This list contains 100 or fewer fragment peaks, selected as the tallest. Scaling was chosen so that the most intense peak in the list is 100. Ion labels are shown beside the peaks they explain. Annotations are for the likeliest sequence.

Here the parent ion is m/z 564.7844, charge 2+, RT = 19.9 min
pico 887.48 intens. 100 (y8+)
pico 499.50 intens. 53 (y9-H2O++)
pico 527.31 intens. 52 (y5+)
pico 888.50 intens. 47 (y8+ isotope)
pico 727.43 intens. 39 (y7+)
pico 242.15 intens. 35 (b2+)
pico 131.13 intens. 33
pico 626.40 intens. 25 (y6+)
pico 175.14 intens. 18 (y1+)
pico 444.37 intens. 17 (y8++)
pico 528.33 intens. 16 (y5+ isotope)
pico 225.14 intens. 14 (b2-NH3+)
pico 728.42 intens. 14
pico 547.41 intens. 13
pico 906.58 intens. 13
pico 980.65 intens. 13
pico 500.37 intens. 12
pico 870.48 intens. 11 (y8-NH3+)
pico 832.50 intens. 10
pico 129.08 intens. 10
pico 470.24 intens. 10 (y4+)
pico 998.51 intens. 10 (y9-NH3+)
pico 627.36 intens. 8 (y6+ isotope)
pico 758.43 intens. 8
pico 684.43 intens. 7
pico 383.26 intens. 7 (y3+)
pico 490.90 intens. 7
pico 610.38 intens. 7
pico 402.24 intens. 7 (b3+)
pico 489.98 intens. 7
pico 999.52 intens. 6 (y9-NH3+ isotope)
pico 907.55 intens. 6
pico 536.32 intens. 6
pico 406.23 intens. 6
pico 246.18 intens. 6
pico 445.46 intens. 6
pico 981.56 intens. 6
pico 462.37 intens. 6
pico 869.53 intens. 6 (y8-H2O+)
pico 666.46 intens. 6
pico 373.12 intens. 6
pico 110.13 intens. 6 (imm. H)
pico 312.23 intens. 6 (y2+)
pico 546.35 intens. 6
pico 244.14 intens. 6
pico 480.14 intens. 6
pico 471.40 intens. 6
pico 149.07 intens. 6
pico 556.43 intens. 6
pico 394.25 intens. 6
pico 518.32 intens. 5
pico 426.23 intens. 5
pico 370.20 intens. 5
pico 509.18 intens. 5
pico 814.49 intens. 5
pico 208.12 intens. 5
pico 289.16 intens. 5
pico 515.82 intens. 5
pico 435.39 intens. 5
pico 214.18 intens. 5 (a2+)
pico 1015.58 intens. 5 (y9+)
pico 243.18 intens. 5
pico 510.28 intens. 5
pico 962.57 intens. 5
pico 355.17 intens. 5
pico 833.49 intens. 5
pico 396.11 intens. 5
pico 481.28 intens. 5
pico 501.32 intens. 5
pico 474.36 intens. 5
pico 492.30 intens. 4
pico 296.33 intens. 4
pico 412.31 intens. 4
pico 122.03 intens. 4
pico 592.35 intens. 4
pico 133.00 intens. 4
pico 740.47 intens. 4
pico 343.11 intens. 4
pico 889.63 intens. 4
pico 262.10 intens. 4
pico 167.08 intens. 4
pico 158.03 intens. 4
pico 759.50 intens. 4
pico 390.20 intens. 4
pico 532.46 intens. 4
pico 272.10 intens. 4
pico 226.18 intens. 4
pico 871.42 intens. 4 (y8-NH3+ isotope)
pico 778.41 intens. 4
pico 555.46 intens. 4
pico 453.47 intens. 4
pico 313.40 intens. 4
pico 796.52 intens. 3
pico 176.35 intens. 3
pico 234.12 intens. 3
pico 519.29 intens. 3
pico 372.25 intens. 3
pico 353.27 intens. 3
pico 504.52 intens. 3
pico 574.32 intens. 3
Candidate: IQC[+57.0215]TVGSAHR 99%
PTMs: carbamidomethylation on C3 | Molecular formula: C45H77N17O15S | Precursor mass error: +3.2 ppm | Cleavages seen: 9 of 9 | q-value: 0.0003 | Protein match: Uncharacterized protein (Tb09.160.0470, Q38FZ3) | Location: 297-306 | Precursor neutral mass: 1127.554 Da | Order not shown by the fragments: none

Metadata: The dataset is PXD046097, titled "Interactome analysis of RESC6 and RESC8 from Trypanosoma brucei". Organism of origin: Trypanosoma brucei. Conditions of this sample: strain: procyclic form 29-13; material: mitochondrial extract; extract: streptavidin pulldown of biotinylated proteins; genotype: RESC8-TurboID, RESC14 RNAi. Digestion enzyme: trypsin. Acquisition: HCD on Orbitrap Fusion Lumos. MS2 resolution: low (0.5 m/z tolerance).